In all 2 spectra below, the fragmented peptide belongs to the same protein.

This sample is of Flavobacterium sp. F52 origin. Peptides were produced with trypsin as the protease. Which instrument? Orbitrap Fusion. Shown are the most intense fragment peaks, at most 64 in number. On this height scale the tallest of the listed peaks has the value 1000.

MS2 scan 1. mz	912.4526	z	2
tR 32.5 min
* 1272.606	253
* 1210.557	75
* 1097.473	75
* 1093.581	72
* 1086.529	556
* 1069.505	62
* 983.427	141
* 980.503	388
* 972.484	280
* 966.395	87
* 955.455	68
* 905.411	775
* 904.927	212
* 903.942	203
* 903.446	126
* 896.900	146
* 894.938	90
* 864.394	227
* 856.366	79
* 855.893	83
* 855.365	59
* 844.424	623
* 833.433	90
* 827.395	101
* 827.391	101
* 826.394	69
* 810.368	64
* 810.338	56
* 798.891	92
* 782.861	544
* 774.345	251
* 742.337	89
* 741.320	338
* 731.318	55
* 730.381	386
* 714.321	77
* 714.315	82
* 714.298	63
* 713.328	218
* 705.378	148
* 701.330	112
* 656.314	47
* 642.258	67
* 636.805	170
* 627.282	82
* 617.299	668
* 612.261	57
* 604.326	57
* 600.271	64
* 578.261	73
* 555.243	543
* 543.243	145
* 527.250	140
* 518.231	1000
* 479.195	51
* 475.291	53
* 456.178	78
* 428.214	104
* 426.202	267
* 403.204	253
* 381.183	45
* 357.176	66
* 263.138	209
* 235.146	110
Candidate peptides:
#1 LNEADSTIFQTESQLK: 0.99
Explained peaks:
* 1272.606	253 (?)
* 1210.557	75 (?)
* 1097.473	75 (?)
* 1093.581	72 (y9)
* 1086.529	556 (?)
* 1069.505	62 (?)
* 983.427	141 (?)
* 980.503	388 (y8)
* 972.484	280 (?)
* 966.395	87 (?)
* 955.455	68 (?)
* 905.411	775 (?)
* 904.927	212 (?)
* 903.942	203 (parent-NH3++)
* 903.446	126 (parent-H2O++)
* 896.900	146 (?)
* 894.938	90 (?)
* 864.394	227 (?)
* 856.366	79 (?)
* 855.893	83 (?)
* 855.365	59 (?)
* 844.424	623 (?)
* 833.433	90 (y7)
* 827.395	101 (?)
* 827.391	101 (?)
* 826.394	69 (b8-H2O)
* 810.368	64 (?)
* 810.338	56 (?)
* 798.891	92 (y14++)
* 782.861	544 (?)
* 774.345	251 (?)
* 742.337	89 (?)
* 741.320	338 (?)
* 731.318	55 (b7)
* 730.381	386 (?)
* 714.321	77 (?)
* 714.315	82 (?)
* 714.298	63 (b7-NH3)
* 713.328	218 (?)
* 705.378	148 (y6)
* 701.330	112 (?)
* 656.314	47 (?)
* 642.258	67 (?)
* 636.805	170 (?)
* 627.282	82 (?)
* 617.299	668 (?)
* 612.261	57 (b6-H2O)
* 604.326	57 (y5)
* 600.271	64 (?)
* 578.261	73 (?)
* 555.243	543 (?)
* 543.243	145 (b5)
* 527.250	140 (?)
* 518.231	1000 (?)
* 479.195	51 (?)
* 475.291	53 (y4)
* 456.178	78 (?)
* 428.214	104 (b4)
* 426.202	267 (?)
* 403.204	253 (?)
* 381.183	45 (?)
* 357.176	66 (b3)
* 263.138	209 (?)
* 235.146	110 (?)

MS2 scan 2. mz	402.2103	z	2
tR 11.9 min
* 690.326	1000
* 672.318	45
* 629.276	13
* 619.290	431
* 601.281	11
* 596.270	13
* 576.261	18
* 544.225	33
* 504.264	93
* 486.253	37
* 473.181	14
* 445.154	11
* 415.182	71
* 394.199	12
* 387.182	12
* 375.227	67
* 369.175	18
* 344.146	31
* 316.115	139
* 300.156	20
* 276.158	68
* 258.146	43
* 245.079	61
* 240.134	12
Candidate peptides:
#1 IADEVEK: 0.99
Explained peaks:
* 690.326	1000 (y6)
* 672.318	45 (y6-H2O)
* 629.276	13 (?)
* 619.290	431 (y5)
* 601.281	11 (y5-H2O)
* 596.270	13 (?)
* 576.261	18 (?)
* 544.225	33 (?)
* 504.264	93 (y4)
* 486.253	37 (y4-H2O)
* 473.181	14 (?)
* 445.154	11 (?)
* 415.182	71 (int(ADEV))
* 394.199	12 (?)
* 387.182	12 (?)
* 375.227	67 (y3)
* 369.175	18 (?)
* 344.146	31 (int(DEV))
* 316.115	139 (int(ADE))
* 300.156	20 (b3)
* 276.158	68 (y2)
* 258.146	43 (y2-H2O)
* 245.079	61 (int(DE))
* 240.134	12 (?)

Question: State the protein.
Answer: Chaperone protein DnaK (dnaK, A0AAC9CWC2, Flavobacterium anhuiense).

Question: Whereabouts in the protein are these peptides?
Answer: IADEVEK (343-349), LNEADSTIFQTESQLK (530-545).

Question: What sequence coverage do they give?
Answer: Coverage = 23/628 residues = 4%.